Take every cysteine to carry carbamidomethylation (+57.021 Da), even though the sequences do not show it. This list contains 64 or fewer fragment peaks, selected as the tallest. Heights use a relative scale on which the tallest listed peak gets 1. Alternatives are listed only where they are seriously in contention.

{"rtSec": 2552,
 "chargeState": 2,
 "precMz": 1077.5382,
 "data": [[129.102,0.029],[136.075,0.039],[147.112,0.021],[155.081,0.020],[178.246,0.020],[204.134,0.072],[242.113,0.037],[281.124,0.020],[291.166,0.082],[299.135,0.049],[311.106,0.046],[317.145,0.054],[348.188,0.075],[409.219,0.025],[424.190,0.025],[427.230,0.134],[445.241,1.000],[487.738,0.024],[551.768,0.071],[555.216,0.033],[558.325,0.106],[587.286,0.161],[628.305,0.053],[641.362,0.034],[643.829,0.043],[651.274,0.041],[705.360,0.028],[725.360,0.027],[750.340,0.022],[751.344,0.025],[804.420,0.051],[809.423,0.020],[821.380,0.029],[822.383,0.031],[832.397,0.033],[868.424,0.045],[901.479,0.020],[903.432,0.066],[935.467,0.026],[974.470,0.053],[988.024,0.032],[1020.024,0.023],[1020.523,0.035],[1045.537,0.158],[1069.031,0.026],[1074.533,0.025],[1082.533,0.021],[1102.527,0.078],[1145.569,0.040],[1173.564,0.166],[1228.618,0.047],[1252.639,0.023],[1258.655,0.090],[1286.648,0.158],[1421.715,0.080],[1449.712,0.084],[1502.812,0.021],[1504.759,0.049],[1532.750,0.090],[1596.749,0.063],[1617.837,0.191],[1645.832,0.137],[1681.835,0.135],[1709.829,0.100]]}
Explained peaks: 445.241 (y5), 1173.564 (b11), 587.286 (b11(2+)), 1286.648 (b12), 1045.537 (parent-CH4SO(2+)), 1645.832 (b15-CH4SO), 1681.835 (a15), 427.230 (y5-H2O), 558.325 (y6), 1709.829 (b15), 1532.750 (b14-CH4SO), 1258.655 (a12), 1449.712 (b13), 291.166 (y3), 1421.715 (a13), 1102.527 (b10), 348.188 (y4), 204.134 (y2), 551.768 (b10(2+)), 903.432 (b8), 1596.749 (b14), 628.305 (b5), 974.470 (b9), 804.420 (y8-CH4SO), 299.135 (int PGSG), 311.106 (int YM[Oxidation]), 868.424 (y8), 643.829 (b12(2+)), 1145.569 (a11), 136.075 (imm. Y), 242.113 (int PGS), 1020.523 (y19(2+) M+1), 641.362 (y7-CH4SO), 832.397 (b7), 988.024 (y19-CH4SO(2+)), 129.102 (y1-H2O), 705.360 (y7), 725.360 (b13(2+)), 1069.031 (parent-NH3(2+)), 1074.533 (a10), 424.190 (int IYM[Oxidation]), 1020.024 (y19(2+)), 147.112 (y1), 155.081 (int PG)
Shortlist:
- DLRNEGFAAQAIYM[Oxidation]IPGSGK, almost certain
Modified residues: oxidation on M14 | Error: +2.0 ppm | Bonds covered: 15 of 19 | Neutral mass: 2153.062 Da

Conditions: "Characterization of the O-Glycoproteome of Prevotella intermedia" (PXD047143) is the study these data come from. The sample was prepared from Prevotella intermedia ATCC 25611 = DSM 20706. The sample: strain: ATCC 25611. The digesting enzyme was trypsin. For these measurements the instrument was Orbitrap Fusion Lumos.